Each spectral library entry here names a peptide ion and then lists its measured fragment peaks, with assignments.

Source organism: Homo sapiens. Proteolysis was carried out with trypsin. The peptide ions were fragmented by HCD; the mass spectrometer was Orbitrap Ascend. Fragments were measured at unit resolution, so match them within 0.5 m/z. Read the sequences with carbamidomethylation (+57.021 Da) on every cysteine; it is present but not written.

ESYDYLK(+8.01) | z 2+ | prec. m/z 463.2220
119.06 ... 64; 120.07 ... 396; 126.07 ... 110; 127.16 ... 125; 129.10 ... 60; 136.08 ... 1000 "Y immonium"; 137.11 ... 336; 155.12 ... 276 "y1";
165.07 ... 95; 171.06 ... 126; 173.06 ... 47; 176.06 ... 67; 181.10 ... 43; 185.15 ... 118; 199.05 ... 61 "b2-H2O"; 203.13 ... 50;
209.05 ... 47; 219.17 ... 47; 221.11 ... 59; 223.07 ... 96; 226.06 ... 80; 233.09 ... 61; 249.09 ... 83; 250.12 ... 58;
251.04 ... 158; 263.16 ... 521; 268.16 ... 225 "y2"; 275.12 ... 48; 279.05 ... 211; 280.00 ... 57; 284.17 ... 56; 316.05 ... 44;
344.02 ... 45; 348.25 ... 40; 355.19 ... 46 "y5++"; 358.96 ... 55; 362.08 ... 41 "b3-H2O"; 371.61 ... 59; 389.41 ... 53; 390.09 ... 56;
413.30 ... 52 "y3-H2O"; 431.27 ... 375 "y3"; 440.45 ... 46; 442.14 ... 128; 454.29 ... 79; 477.20 ... 103 "b4-H2O"; 505.25 ... 43; 529.30 ... 53 "y4-NH3";
546.30 ... 521 "y4"; 576.26 ... 57; 601.38 ... 52; 618.29 ... 87; 626.36 ... 42; 642.33 ... 40; 671.46 ... 59; 672.44 ... 139;
677.36 ... 184; 678.20 ... 42; 709.42 ... 278 "y5"; 713.42 ... 43; 771.43 ... 88 "b6"; 778.43 ... 159 "y6-H2O"; 796.43 ... 73 "y6"; 812.43 ... 48
Probability correct: 99%

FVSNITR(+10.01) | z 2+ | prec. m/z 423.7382
110.12 ... 34; 120.07 ... 554; 129.09 ... 31; 130.05 ... 25; 131.11 ... 32; 136.05 ... 248; 137.03 ... 115; 143.12 ... 51;
147.05 ... 45; 148.06 ... 26; 157.03 ... 29; 159.07 ... 25; 167.03 ... 59; 181.07 ... 35; 185.09 ... 149 "y1"; 187.11 ... 119;
193.04 ... 24; 199.11 ... 36; 201.09 ... 25; 202.07 ... 48; 215.14 ... 23; 219.09 ... 292 "a2"; 221.03 ... 63; 222.05 ... 35;
242.10 ... 30; 247.07 ... 56 "b2"; 248.47 ... 38; 249.15 ... 36; 268.09 ... 31; 280.18 ... 25; 286.27 ... 43 "y2"; 298.09 ... 29;
315.08 ... 28; 329.17 ... 25; 338.50 ... 31; 339.22 ... 26; 355.14 ... 26; 399.19 ... 84 "y3"; 400.26 ... 24 "y3 M+1"; 442.17 ... 27;
446.27 ... 36; 450.19 ... 26; 478.30 ... 45; 479.30 ... 42; 496.30 ... 200 "y4-NH3"; 497.21 ... 157; 513.34 ... 61 "y4"; 557.39 ... 26;
575.31 ... 54; 579.27 ... 60; 582.28 ... 41 "y5-H2O"; 600.41 ... 1000 "y5"; 605.43 ... 44; 626.34 ... 46; 632.28 ... 69; 650.38 ... 37;
662.39 ... 36 "b6"; 676.42 ... 78; 681.46 ... 29 "y6-H2O"; 682.54 ... 89; 683.42 ... 211; 688.41 ... 34; 699.44 ... 140 "y6"; 733.39 ... 32
Probability correct: 99%

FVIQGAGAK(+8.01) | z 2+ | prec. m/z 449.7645
120.07 ... 966; 129.12 ... 211; 130.17 ... 101; 132.10 ... 93; 133.01 ... 186; 137.12 ... 199 "y1-H2O"; 155.12 ... 192 "y1"; 159.09 ... 180;
171.07 ... 88; 173.11 ... 102; 175.13 ... 104; 177.17 ... 208; 178.11 ... 80; 185.10 ... 121; 197.07 ... 113; 198.09 ... 81;
215.12 ... 83; 219.17 ... 638 "a2"; 221.08 ... 83; 226.13 ... 72 "y2"; 229.10 ... 77 "b2-H2O"; 242.06 ... 91; 247.12 ... 168 "b2"; 256.10 ... 112;
260.20 ... 96; 283.16 ... 177 "y3"; 288.18 ... 81; 299.15 ... 83; 326.30 ... 110; 328.13 ... 70; 341.14 ... 140; 354.23 ... 99 "y4";
360.18 ... 73 "b3"; 368.13 ... 120; 369.22 ... 86; 411.19 ... 462 "y5"; 414.21 ... 72; 417.26 ... 72; 418.22 ... 80; 435.25 ... 71;
454.25 ... 139; 457.23 ... 132; 504.26 ... 70; 521.30 ... 100; 522.30 ... 292 "y6-NH3"; 526.31 ... 70; 533.30 ... 138; 534.33 ... 138;
536.34 ... 110; 537.28 ... 112; 539.34 ... 251 "y6"; 546.28 ... 95; 565.28 ... 94; 583.38 ... 90; 587.31 ... 101; 623.38 ... 372;
634.39 ... 87; 651.37 ... 230; 652.48 ... 1000 "y7"; 683.46 ... 75; 694.35 ... 165; 698.48 ... 79; 712.46 ... 86; 751.51 ... 114 "y8"
Probability correct: 99%

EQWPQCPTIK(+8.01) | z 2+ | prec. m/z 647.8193
127.07 ... 68; 129.08 ... 113; 130.04 ... 31; 132.08 ... 42; 137.11 ... 68 "y1-H2O"; 143.14 ... 43; 147.05 ... 32; 155.14 ... 43 "y1";
159.10 ... 377 "W immonium"; 170.02 ... 44; 185.07 ... 49; 187.08 ... 98; 212.06 ... 39; 215.17 ... 57; 217.07 ... 37; 223.07 ... 37;
226.03 ... 72; 240.08 ... 186 "b2-H2O"; 241.10 ... 91; 258.05 ... 199 "b2"; 264.06 ... 36; 290.17 ... 40; 314.12 ... 41; 341.02 ... 64;
358.13 ... 43; 359.11 ... 38; 369.15 ... 32; 381.22 ... 29; 386.08 ... 107; 417.89 ... 44; 426.22 ... 251 "b3-H2O"; 440.22 ... 60;
444.24 ... 37 "b3"; 448.21 ... 48 "y4-H2O"; 466.29 ... 227 "y4"; 502.29 ... 36; 510.71 ... 74; 519.19 ... 64; 523.29 ... 32 "b4-H2O"; 539.27 ... 29;
548.46 ... 37; 566.34 ... 38; 572.43 ... 42; 576.90 ... 29; 584.25 ... 39; 609.43 ... 32; 625.32 ... 53; 626.32 ... 206 "y5";
652.38 ... 131 "b5-NH3"; 669.32 ... 37 "b5"; 679.42 ... 54; 697.29 ... 66; 698.05 ... 32; 737.45 ... 55 "y6-NH3"; 754.42 ... 106 "y6"; 851.52 ... 1000 "y7";
868.49 ... 61; 889.51 ... 32; 924.52 ... 32; 977.44 ... 35; 981.48 ... 61; 1037.57 ... 206 "y8"; 1080.60 ... 44; 1140.57 ... 55 "b9"
Probability correct: 99%